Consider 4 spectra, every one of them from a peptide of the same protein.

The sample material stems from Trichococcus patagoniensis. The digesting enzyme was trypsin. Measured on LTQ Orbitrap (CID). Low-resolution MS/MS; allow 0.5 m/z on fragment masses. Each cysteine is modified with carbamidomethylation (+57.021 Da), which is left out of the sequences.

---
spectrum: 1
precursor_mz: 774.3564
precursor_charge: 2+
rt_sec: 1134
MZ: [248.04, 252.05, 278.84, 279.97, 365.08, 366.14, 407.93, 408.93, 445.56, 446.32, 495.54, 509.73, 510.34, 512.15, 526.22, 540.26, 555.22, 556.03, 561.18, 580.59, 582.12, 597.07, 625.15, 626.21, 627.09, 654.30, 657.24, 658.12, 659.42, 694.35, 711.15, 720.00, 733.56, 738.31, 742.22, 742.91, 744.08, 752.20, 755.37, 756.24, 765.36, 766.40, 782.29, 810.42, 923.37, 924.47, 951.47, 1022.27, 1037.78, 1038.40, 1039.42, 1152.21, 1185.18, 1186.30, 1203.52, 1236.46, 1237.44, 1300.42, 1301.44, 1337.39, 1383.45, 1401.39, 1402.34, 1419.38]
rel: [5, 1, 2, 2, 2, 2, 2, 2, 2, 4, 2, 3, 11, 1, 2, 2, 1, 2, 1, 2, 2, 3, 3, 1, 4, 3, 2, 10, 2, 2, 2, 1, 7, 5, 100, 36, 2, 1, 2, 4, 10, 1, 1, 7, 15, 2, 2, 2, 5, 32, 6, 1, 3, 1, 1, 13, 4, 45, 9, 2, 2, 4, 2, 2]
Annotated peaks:
ion	m/z
b12+	1300.42
b10+	1038.40
b9+	923.37
y4+	510.34
parent-H2O++	765.36
b12+ iso1	1301.44
b8+	810.42
b10+ iso1	1039.42
y6+	738.31
y2+	248.04
b13+	1401.39
y5+	625.15
b5+	597.07
b4+	526.22
b13-H2O+	1383.45
y9+	951.47
b9+ iso1	924.47
b13+ iso1	1402.34
Candidates:
1. (pyro)-QEREAGGVLDM(ox)DTK: high

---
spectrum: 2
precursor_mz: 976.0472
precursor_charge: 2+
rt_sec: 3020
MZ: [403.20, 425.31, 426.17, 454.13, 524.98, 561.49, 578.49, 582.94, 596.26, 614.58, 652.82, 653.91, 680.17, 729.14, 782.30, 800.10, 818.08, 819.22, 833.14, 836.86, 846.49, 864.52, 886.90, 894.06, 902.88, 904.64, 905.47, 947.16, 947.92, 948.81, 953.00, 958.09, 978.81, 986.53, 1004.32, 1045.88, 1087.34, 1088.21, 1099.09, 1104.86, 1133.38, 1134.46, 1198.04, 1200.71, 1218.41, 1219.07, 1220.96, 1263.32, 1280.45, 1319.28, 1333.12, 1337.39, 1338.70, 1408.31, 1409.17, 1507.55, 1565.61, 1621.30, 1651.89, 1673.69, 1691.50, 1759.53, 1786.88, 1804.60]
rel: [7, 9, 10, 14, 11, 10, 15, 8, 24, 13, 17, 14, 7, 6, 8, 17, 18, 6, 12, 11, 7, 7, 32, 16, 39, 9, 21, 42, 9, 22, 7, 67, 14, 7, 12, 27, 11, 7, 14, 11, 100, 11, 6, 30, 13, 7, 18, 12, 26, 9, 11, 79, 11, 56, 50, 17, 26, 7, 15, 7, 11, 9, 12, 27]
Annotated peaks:
ion	m/z
y11+	1133.38
y13+	1337.39
y14+	1408.31
y14+ iso1	1409.17
y9+	947.16
b19+	1804.60
y12+	1280.45
b9+	818.08
y15+	1507.55
b9-H2O+	800.10
b13+	1218.41
y17++	833.14
y12-NH3+	1263.32
b11+	1004.32
b12-H2O+	1087.34
b18+	1691.50
y11+ iso1	1134.46
b6-H2O+	524.98
b18-H2O+	1673.69
b12-H2O+ iso1	1088.21
b9+ iso1	819.22
Candidates:
1. TLATGVAGFSVTIDSLSAIK: high

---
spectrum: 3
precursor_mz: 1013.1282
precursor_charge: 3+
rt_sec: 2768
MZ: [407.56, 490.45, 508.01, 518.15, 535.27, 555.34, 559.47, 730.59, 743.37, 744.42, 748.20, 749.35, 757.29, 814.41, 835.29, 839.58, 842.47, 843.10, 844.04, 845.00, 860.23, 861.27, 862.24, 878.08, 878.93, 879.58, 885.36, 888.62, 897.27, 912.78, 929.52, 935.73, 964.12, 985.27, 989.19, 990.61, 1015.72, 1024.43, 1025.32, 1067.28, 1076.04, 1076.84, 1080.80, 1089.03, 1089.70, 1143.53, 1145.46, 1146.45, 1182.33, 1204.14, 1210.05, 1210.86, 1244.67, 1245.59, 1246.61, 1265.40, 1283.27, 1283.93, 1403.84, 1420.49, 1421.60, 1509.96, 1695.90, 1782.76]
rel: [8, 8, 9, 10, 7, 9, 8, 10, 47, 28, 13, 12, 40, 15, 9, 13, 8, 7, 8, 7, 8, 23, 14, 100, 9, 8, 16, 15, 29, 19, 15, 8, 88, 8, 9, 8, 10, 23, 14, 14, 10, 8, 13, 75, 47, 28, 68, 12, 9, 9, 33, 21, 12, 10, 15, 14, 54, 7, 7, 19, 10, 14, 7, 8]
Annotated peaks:
ion	m/z
y16++	878.08
y18++	964.12
y20++	1089.03
y21++	1145.46
b11+	1283.27
y7+	743.37
y22++	1210.05
b15++	897.27
y7+ iso1	744.42
y11+	1143.53
b8+	1024.43
b7+	861.27
y25++	1420.49
b15-H2O++	888.62
y8+	814.41
b8+ iso1	1025.32
b7+ iso1	862.24
b6+	748.20
y12+	1244.67
y12+ iso1	1245.59
y10++	508.01
y5+	555.34
y17++	935.73
b25++	1403.84
Candidates:
1. TPEYQELYSGDPQWVTESIAGMAHDGR: high

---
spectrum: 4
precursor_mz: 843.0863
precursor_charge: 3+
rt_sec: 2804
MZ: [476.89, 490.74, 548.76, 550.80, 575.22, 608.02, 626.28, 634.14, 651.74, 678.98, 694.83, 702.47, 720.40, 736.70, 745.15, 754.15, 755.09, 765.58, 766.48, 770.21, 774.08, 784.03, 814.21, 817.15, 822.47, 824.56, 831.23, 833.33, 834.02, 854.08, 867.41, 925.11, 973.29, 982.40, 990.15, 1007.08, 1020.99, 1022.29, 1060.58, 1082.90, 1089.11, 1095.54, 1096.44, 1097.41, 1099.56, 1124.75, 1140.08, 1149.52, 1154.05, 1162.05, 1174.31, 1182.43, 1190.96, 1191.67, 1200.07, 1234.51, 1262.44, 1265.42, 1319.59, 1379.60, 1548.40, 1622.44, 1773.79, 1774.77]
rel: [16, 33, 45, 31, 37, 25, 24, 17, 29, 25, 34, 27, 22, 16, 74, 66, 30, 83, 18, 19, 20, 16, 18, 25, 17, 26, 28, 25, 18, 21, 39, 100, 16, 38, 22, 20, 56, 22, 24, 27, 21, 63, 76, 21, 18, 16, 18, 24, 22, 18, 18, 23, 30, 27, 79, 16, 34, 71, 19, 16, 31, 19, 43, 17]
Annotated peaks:
ion	m/z
y16++	925.11
y13++ or y6+	754.15
y9+	1095.54
y9++	548.76
b16+	1773.79
y7+	867.41
y17++	982.40
b10++	575.22
b11+	1262.44
y8++	490.74
b21++	1190.96
b12-NH3++ or b12-H2O++	651.74
b15++	831.23
b7-H2O+	817.15
y5+	626.28
b14++	774.08
b12+	1319.59
b16+ iso1	1774.77
Candidates:
1. YGNNDDRADQIGIDLLKQYMGK: high

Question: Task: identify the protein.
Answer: Formate acetyltransferase (C8U37_10827, A0A2T5IKY9).

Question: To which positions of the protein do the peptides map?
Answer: QEREAGGVLDMDTK (56-69), TPEYQELYSGDPQWVTESIAGMAHDGR (309-335), TLATGVAGFSVTIDSLSAIK (509-528), YGNNDDRADQIGIDLLKQYMGK (554-575).

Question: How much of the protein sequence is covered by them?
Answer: They account for 83 of the protein's 742 residues (11%).